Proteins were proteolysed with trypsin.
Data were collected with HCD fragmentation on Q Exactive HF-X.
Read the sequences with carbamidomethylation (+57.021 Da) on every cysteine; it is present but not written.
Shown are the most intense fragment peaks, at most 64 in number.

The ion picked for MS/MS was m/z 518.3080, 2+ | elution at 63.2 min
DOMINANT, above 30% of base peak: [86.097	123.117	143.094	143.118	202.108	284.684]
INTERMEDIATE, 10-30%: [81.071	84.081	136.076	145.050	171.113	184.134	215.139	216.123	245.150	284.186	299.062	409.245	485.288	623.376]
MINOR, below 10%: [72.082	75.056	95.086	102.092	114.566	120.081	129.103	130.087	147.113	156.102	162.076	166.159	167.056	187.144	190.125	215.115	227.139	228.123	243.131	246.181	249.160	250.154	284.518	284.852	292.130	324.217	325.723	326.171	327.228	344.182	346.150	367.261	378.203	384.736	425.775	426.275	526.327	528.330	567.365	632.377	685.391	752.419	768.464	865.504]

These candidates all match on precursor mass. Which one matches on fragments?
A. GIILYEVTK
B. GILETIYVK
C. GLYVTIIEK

GILETIYVK, option B. For the b and y ions, the match counts are 4 for A, 7 for B and 3 for C.

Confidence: confident, 99%
Identified fragments: 72.082: V immonium, 84.081: K-17 immonium, 86.097: L/I immonium, 129.103: y1-18, 130.087: y1-17, 136.076: Y immonium, 143.118: a2, 147.113: y1, 171.113: b2, 246.181: y2, 326.171: internal LET-18, 344.182: internal LET, 378.203: internal TIY, 409.245: y3, 623.376: y5, 752.419: y6, 865.504: y7